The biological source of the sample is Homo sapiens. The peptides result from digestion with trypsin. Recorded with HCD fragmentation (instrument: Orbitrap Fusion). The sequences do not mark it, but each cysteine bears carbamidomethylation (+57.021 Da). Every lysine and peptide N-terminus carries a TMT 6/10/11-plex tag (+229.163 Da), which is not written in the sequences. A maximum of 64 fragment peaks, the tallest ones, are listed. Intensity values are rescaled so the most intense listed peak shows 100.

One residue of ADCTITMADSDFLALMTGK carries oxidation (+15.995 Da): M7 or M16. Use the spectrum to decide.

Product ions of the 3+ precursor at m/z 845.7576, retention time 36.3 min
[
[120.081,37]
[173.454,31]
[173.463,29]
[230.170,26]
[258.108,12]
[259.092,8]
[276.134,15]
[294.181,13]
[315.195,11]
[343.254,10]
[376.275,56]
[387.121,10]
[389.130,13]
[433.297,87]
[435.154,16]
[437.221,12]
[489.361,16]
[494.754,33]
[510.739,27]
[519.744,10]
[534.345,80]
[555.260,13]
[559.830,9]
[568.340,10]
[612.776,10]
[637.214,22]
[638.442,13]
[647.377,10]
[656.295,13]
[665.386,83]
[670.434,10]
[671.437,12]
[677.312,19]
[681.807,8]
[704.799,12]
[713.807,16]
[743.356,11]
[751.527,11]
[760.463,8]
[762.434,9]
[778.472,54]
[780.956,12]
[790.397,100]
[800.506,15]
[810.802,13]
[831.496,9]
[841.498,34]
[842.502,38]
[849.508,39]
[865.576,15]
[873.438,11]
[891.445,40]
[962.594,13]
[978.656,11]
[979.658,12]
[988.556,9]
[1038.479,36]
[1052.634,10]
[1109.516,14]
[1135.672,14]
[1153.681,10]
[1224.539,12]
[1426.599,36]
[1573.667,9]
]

The peptide is ADCTITM[+15.9949]ADSDFLALMTGK; the site is M7. The ions y4 at 665.386, y5 at 778.472 and y6 at 849.508 fit M7 and not M16.

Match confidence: near certain
Explained peaks: 120.081 is F immonium; 230.170 is cleaved tag; 376.275 is y1; 389.130 is internal-ADSD; 433.297 is y2; 435.154 is internal-TM[+15.9949]AD; 534.345 is y3; 647.377 is y4-H2O; 665.386 is y4; 677.312 is b4; 760.463 is y5-H2O; 778.472 is y5; 790.397 is b5; 831.496 is y6-H2O; 849.508 is y6; 873.438 is y14++; 891.445 is b6; 962.594 is y7; 1038.479 is b7; 1109.516 is b8; 1224.539 is b9; 1426.599 is b11; 1573.667 is b12